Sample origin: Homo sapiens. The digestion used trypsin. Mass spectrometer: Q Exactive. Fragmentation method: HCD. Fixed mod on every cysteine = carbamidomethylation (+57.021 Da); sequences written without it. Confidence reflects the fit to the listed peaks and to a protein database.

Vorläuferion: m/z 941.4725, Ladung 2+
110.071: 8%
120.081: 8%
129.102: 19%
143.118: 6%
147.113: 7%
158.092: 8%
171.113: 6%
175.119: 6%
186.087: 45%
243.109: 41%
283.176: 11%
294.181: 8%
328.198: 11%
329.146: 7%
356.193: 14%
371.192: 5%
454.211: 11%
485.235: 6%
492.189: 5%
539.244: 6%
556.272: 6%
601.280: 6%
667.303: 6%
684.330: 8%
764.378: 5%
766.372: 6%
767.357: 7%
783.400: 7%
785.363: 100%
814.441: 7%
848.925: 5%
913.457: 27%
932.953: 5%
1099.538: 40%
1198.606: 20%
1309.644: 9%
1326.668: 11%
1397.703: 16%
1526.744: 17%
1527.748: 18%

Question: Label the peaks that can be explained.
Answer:
785.363: y(6)+
186.087: b(2)+
243.109: b(3)+
1099.538: y(8)+
913.457: y(7)+
1198.606: y(9)+
129.102: y(1)-H2O+
1527.748: y(12)+ 13C
1526.744: y(12)+
1397.703: y(11)+
356.193: b(4)+
454.211: y(3)+
1326.668: y(10)+
328.198: a(4)+
1309.644: y(10)-NH3+
684.330: b(7)+
120.081: imm(F)
158.092: a(2)+
294.181: y(2)+
783.400: b(8)+
147.113: y(1)+
767.357: y(6)-H2O+
329.146: internal EAQ
601.280: y(4)+
485.235: b(5)+
171.113: internal GI
766.372: b(8)-NH3+
143.118: internal GI-CO
539.244: b(6)-NH3+
556.272: b(6)+
667.303: b(7)-NH3+
371.192: internal AGIE
492.189: internal PSFC
932.953: prec-NH3++
848.925: y(14)++

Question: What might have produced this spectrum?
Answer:
1. NAGIEAQVWKPSFCFK (confidence 99%)